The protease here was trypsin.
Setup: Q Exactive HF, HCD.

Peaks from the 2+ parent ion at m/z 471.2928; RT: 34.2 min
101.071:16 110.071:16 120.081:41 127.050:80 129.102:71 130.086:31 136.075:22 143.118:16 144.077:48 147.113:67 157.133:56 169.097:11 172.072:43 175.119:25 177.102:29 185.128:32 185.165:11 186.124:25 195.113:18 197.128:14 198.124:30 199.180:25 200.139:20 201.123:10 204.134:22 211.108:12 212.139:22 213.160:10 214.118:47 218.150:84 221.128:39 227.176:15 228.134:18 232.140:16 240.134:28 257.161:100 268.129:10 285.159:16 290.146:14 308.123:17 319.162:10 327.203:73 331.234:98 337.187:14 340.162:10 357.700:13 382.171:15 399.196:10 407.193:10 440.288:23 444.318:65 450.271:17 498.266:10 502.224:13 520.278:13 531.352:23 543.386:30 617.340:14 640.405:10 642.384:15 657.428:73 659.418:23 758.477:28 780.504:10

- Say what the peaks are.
  147.11  y1
218.15  y2
331.23  y3
444.32  y4
543.39  y5
657.43  y6
172.07  b1
285.16  b2
399.20  b3
498.27  b4
129.10  y1-H2O
130.09  y1-NH3
200.14  y2-H2O
201.12  y2-NH3
640.41  y6-NH3
268.13  b2-NH3
382.17  b3-NH3
144.08  a1
257.16  a2
327.20  internal LNV
440.29  internal LNVI

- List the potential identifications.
  [Carbamidomethyl]-NLNVILAK, very likely